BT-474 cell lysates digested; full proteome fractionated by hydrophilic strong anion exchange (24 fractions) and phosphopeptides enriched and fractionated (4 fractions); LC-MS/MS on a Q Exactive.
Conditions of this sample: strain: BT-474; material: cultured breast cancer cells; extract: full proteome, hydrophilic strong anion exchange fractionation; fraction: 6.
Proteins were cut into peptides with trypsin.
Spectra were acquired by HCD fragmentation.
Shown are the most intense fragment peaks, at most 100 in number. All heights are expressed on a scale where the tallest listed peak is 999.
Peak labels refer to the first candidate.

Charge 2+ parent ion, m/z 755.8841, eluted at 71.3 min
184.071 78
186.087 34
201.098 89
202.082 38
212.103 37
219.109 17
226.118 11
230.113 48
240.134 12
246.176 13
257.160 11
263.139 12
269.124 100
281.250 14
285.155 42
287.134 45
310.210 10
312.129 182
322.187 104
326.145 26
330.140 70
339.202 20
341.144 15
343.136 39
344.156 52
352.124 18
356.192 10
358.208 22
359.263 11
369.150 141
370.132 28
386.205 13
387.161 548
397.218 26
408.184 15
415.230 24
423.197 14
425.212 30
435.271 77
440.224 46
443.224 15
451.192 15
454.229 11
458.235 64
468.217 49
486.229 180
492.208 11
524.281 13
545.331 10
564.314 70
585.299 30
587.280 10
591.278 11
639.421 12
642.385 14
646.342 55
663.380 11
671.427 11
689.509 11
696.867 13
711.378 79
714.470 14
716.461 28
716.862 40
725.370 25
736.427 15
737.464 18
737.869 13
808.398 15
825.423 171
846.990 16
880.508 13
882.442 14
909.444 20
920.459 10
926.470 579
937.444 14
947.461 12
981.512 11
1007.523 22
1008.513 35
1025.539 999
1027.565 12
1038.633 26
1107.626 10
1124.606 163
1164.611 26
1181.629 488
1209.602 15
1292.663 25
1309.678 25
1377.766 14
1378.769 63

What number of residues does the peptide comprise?
Residues: 13.

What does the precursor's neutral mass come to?
Neutral mass: 1509.754 Da; formula: (m/z − 1.00728) × 2.

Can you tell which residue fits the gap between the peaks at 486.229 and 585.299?
The spacing comes out at 99.070. That corresponds to valine (V), residue mass 99.068.

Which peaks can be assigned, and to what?
184.071 is b2-H2O, 186.087 is internal QG, 202.082 is b2, 212.103 is internal TQ-H2O, 230.113 is internal TQ, 269.124 is internal TQG-H2O, 285.155 is internal QGV, 287.134 is internal TQG, 312.129 is b3-H2O, 322.187 is y2, 330.140 is b3, 369.150 is b4-H2O, 370.132 is b4-NH3, 386.205 is internal TQGV, 387.161 is b4, 435.271 is y3, 458.235 is a5, 468.217 is b5-H2O, 486.229 is b5, 492.208 is internal TNFE, 564.314 is y4, 585.299 is b6, 646.342 is y11-H2O^2, 696.867 is y12-H2O^2, 711.378 is y5, 808.398 is y6-NH3, 825.423 is y6, 909.444 is y7-NH3, 926.470 is y7, 947.461 is b9, 1007.523 is y8-H2O, 1008.513 is y8-NH3, 1025.539 is y8, 1124.606 is y9, 1164.611 is y10-NH3, 1181.629 is y10, 1292.663 is y11-NH3, 1309.678 is y11

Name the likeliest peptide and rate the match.
* [+43.0058]-GTQGVVTNFEIFR, probability 99%

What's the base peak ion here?
The signal at m/z 1025.539 corresponds to y8, namely the last 8 residues (VTNFEIFR), charge 1+.

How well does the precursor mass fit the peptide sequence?
The calculated m/z comes out at 755.8861, for an error of -2.6 ppm.

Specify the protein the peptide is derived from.
Eukaryotic translation initiation factor 3 subunit B (EIF3B, P55884), residues 536 to 548.

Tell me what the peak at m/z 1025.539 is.
Ion: y8. m/z: 1025.539. Corresponds to the last 8 residues (VTNFEIFR), charge 1+.